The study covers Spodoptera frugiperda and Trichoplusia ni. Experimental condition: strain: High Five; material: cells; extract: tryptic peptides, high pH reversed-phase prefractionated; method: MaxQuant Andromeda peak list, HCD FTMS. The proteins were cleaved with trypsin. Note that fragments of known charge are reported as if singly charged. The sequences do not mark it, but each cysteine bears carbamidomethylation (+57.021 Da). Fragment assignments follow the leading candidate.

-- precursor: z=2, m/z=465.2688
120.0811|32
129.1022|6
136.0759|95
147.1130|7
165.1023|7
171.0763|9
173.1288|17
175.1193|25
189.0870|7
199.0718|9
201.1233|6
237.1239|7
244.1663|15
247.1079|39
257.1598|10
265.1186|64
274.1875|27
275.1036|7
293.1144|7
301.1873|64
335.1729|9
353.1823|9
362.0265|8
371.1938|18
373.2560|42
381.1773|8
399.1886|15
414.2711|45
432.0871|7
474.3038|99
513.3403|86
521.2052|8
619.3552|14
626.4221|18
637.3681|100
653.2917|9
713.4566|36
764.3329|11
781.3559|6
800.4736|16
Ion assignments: y1-H2O = 129.1022, y1 = 147.1130, a2 = 189.0870, b2-H2O = 199.0718, y2 = 244.1663, y3 = 301.1873, b4-H2O = 399.1886, y4 = 414.2711, y5 = 513.3403, y6 = 626.4221, y7 = 713.4566
Best candidate: ESSIVIGPK 0.99
PTMs: none
Matched intensity: 30%
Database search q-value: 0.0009
Protein match: FACT complex subunit (LOC113504542, A0A7E5WQQ8)
Protein positions: 362-370